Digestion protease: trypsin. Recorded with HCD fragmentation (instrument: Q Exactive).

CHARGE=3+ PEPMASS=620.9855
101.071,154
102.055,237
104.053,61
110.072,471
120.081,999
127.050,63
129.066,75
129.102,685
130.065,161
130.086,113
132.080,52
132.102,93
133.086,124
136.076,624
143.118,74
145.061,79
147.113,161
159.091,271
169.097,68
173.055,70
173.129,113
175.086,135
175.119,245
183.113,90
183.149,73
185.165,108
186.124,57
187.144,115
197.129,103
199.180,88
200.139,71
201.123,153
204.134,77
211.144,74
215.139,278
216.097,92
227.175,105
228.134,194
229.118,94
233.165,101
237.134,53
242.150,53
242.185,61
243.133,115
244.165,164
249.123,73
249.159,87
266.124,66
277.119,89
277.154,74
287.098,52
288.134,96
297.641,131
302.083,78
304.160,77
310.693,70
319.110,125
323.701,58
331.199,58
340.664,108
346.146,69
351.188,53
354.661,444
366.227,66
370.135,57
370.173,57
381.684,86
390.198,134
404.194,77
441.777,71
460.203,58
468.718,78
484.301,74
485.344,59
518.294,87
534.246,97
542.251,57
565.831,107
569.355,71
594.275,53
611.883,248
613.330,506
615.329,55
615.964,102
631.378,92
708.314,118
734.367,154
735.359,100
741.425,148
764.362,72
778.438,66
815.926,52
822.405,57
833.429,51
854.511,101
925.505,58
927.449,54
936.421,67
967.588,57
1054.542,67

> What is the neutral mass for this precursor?
Multiplying (m/z − 1.00728) by 3 gives a neutral mass of 1859.935 Da.

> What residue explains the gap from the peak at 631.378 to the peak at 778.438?
A gap of 147.060 fits phenylalanine (F), residue mass 147.068.

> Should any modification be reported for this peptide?
Modifications to report: none.

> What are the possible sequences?
RGHENNVEFFLTNVGK
Match probability: 99%
Other contenders: none

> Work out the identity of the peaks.
102.055 is imm E, 110.072 is imm H, 120.081 is imm F, 129.102 is y1-H2O, 130.086 is y1-NH3, 147.113 is y1, 186.124 is y2-H2O, 204.134 is y2, 297.641 is b5²⁺, 346.146 is b6-NH3²⁺, 351.188 is b3, 354.661 is b6²⁺, 404.194 is b7²⁺, 460.203 is b8-NH3²⁺, 468.718 is b8²⁺, 518.294 is y5, 542.251 is b9²⁺, 594.275 is b5, 631.378 is y6, 708.314 is b6, 778.438 is y7, 925.505 is y8, 936.421 is b8, 1054.542 is y9